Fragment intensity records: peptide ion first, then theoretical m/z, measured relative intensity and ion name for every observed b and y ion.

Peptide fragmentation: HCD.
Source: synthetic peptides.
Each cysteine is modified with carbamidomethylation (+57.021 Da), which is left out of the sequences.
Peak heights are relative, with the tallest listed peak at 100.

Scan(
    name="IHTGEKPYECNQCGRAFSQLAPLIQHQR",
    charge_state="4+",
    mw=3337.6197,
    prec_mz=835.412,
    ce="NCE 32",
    ions={
    175.1190: (11, "y1"),
    251.1503: (38, "b2"),
    303.1775: (9, "y2"),
    352.1979: (12, "b3"),
    440.2365: (9, "y3"),
    446.2616: (48, "y7^2+"),
    481.7802: (6, "y8^2+"),
    538.2620: (6, "b5"),
    568.2950: (18, "y4"),
    666.3569: (6, "b6"),
    681.3791: (22, "y5"),
    712.6511: (7, "b18^3+"),
    729.3275: (3, "b12^2+"),
    755.3372: (10, "b19^3+"),
    793.0319: (4, "b20^3+"),
    794.4631: (10, "y6"),
    891.5159: (100, "y7"),
    941.4969: (6, "y16^2+"),
    962.5530: (14, "y8"),
    996.4836: (5, "y25^3+"),
    1030.1661: (6, "y26^3+"),
    1068.4729: (5, "b18^2+"),
    1132.5022: (22, "b19^2+"),
    1142.5630: (5, "y19^2+"),
    1189.0442: (5, "b20^2+"),
    1207.0842: (5, "y20^2+"),
    1215.5463: (6, "b10"),
    1224.5627: (12, "b21^2+"),
    1337.1423: (9, "y22^2+")
}
)

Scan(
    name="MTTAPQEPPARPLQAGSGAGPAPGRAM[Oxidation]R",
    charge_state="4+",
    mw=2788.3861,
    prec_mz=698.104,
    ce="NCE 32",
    ions={
    175.1190: (3, "y1"),
    233.0954: (12, "b2"),
    334.1431: (6, "b3"),
    352.1870: (1, "y6^2+"),
    405.1802: (4, "b4"),
    436.2320: (1, "y8^2+"),
    464.7427: (1, "y9^2+"),
    500.2613: (1, "y10^2+"),
    502.2330: (1, "b5"),
    528.7720: (1, "y11^2+"),
    572.2880: (1, "y12^2+"),
    589.3128: (1, "y18^3+"),
    600.7988: (1, "y13^2+"),
    630.2916: (1, "b6"),
    636.3173: (2, "y14^2+"),
    645.3428: (3, "y20^3+"),
    677.6937: (74, "y21^3+"),
    703.3668: (1, "y6"),
    720.7079: (15, "y22^3+"),
    759.3342: (1, "b7"),
    763.3940: (11, "y23^3+"),
    774.4039: (56, "y7"),
    795.4089: (1, "b15^2+"),
    795.7450: (100, "y24^3+"),
    805.4150: (2, "y17^2+"),
    819.4240: (10, "y25^3+"),
    853.1066: (14, "y26^3+"),
    886.7891: (4, "y27^3+"),
    1016.0369: (1, "y21^2+")
}
)

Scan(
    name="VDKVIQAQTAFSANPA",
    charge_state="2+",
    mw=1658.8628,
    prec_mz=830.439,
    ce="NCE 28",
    ions={
    187.1077: (100, "y2"),
    215.1026: (1, "b2"),
    301.1506: (13, "y3"),
    343.1976: (3, "b3"),
    372.1878: (2, "y4"),
    441.7558: (1, "b8^2+"),
    442.2660: (5, "b4"),
    459.2198: (2, "y5"),
    492.2797: (1, "b9^2+"),
    527.7982: (1, "b10^2+"),
    555.3501: (7, "b5"),
    601.3324: (1, "b11^2+"),
    606.2882: (3, "y6"),
    644.8484: (1, "b12^2+"),
    677.3253: (1, "y7"),
    680.3670: (1, "b13^2+"),
    683.4086: (5, "b6"),
    723.3910: (1, "y14^2+"),
    737.3884: (2, "b14^2+"),
    754.4457: (3, "b7"),
    778.3730: (1, "y8"),
    785.9149: (1, "b15^2+"),
    882.5043: (4, "b8"),
    906.4316: (1, "y9"),
    977.4687: (1, "y10"),
    983.5520: (2, "b9"),
    1054.5891: (5, "b10"),
    1105.5272: (1, "y11"),
    1201.6576: (5, "b11"),
    1218.6113: (1, "y12"),
    1288.6896: (2, "b12"),
    1359.7267: (3, "b13"),
    1445.7747: (1, "y14"),
    1473.7697: (16, "b14")
}
)

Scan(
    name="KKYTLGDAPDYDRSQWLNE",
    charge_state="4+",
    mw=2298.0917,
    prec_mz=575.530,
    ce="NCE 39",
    ions={
    129.1022: (100, "b2^2+"),
    148.0604: (83, "y1"),
    257.1972: (14, "b2"),
    262.1034: (32, "y2"),
    403.7240: (8, "b7^2+"),
    420.2605: (15, "b3"),
    439.2425: (9, "b8^2+"),
    521.3082: (7, "b4"),
    545.2824: (5, "b10^2+"),
    634.3923: (12, "b5"),
    691.4138: (10, "b6"),
    805.8941: (5, "b14^2+"),
    806.4407: (15, "b7"),
    869.9234: (25, "b15^2+"),
    877.4778: (20, "b8")
}
)

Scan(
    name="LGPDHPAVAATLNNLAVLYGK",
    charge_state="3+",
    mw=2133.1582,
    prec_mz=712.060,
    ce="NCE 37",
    ions={
    147.1128: (51, "y1"),
    171.1128: (41, "b2"),
    204.1343: (82, "y2"),
    268.1656: (33, "b3"),
    309.1557: (11, "b6^2+"),
    344.6743: (9, "b7^2+"),
    367.1976: (100, "y3"),
    383.1925: (10, "b4"),
    394.2085: (10, "b8^2+"),
    429.7271: (11, "b9^2+"),
    480.2816: (80, "y4"),
    520.2514: (53, "b5"),
    572.3115: (9, "b12^2+"),
    579.3501: (26, "y5"),
    617.3042: (16, "b6"),
    650.3872: (59, "y6"),
    686.3544: (12, "b14^2+"),
    688.3413: (30, "b7"),
    787.4097: (46, "b8"),
    858.4468: (55, "b9"),
    877.5142: (17, "y8"),
    929.4839: (46, "b10"),
    991.5571: (32, "y9"),
    1030.5316: (23, "b11")
}
)

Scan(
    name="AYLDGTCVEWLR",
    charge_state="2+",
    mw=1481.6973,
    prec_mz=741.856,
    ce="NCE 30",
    ions={
    175.1190: (12, "y1"),
    235.1077: (80, "b2"),
    288.2030: (9, "y2"),
    348.1918: (9, "b3"),
    431.7156: (2, "y6^2+"),
    463.2187: (5, "b4"),
    474.2823: (17, "y3"),
    482.2395: (2, "y7^2+"),
    510.7502: (1, "y8^2+"),
    520.2402: (1, "b5"),
    568.2637: (1, "y9^2+"),
    603.3250: (23, "y4"),
    621.2878: (1, "b6"),
    624.8057: (8, "y10^2+"),
    702.3933: (19, "y5"),
    706.3373: (2, "y11^2+"),
    781.3185: (1, "b7"),
    862.4240: (40, "y6"),
    963.4717: (17, "y7"),
    1020.4931: (69, "y8"),
    1135.5200: (100, "y9"),
    1248.6041: (45, "y10"),
    1411.6675: (1, "y11")
}
)

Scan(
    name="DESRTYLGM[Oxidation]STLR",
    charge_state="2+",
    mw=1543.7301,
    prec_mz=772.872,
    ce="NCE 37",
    ions={
    175.1190: (100, "y1"),
    245.0768: (30, "b2"),
    288.2030: (18, "y2"),
    332.1089: (5, "b3"),
    389.2507: (21, "y3"),
    397.2155: (5, "y7^2+"),
    461.7169: (3, "b8^2+"),
    476.2827: (24, "y4"),
    488.2100: (18, "b4"),
    589.2576: (4, "b5"),
    650.8375: (16, "y11^2+"),
    680.3396: (12, "y6"),
    715.3588: (11, "y12^2+"),
    752.3210: (10, "b6"),
    793.4236: (6, "y7"),
    865.4050: (14, "b7"),
    922.4265: (19, "b8"),
    956.4870: (3, "y8"),
    1057.5347: (5, "y9"),
    1069.4619: (3, "b9")
}
)